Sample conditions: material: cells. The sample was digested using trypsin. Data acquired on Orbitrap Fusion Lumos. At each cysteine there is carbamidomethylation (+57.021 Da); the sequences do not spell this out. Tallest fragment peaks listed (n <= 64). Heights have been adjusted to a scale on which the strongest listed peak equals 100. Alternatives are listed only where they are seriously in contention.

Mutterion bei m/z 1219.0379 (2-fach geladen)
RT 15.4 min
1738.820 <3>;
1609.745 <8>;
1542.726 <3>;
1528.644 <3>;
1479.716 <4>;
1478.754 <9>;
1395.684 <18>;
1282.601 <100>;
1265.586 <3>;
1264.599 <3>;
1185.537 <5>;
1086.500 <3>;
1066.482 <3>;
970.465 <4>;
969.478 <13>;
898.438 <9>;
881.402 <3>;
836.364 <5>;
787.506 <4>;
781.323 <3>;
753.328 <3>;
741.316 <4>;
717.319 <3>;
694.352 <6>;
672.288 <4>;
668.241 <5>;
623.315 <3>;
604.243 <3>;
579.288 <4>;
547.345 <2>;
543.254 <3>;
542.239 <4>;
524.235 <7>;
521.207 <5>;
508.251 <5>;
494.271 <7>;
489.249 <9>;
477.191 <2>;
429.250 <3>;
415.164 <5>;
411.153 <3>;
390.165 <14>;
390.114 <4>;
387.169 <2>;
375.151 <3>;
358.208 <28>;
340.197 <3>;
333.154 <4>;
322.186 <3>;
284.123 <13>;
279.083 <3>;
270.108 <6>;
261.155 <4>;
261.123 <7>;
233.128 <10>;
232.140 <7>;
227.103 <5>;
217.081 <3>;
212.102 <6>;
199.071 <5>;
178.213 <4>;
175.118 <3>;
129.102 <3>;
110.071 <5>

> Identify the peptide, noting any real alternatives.
DTASPYEMM[Oxidation]LPSEAGFAEYVGR
Certainty: 85%
Runners-up: DTASPYEM[Oxidation]MLPSEAGFAEYVGR (prob. 10%)
Same sequence; the site is what is uncertain.

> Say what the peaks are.
175.118 [y1]; 199.071 [b2-H2O]; 217.081 [b2]; 232.140 [y2]; 233.128 [int. PY-CO]; 261.123 [int. PY]; 270.108 [b3-H2O]; 279.083 [int. MM[Oxidation]]; 375.151 [b4]; 390.165 [int. PYE]; 494.271 [y4]; 521.207 [int. PYEM]; 623.315 [y5]; 668.241 [int. PYEMM[Oxidation]]; 694.352 [y6]; 781.323 [int. PYEMM[Oxidation]L]; 881.402 [y8-NH3]; 898.438 [y8]; 969.478 [y9]; 1066.482 [y19-H2O++]; 1185.537 [y11]; 1264.599 [y12-H2O]; 1265.586 [y12-NH3]; 1282.601 [y12]; 1395.684 [y13]; 1542.726 [y14]

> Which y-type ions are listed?
y1, y2, y4, y5, y6, y8, y9, y11, y12, y13 and y14.

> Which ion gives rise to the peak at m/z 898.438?
m/z: 898.438 | Ion: y8 | Description: the last 8 residues (GFAEYVGR), charge 1+

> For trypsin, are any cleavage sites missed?
No.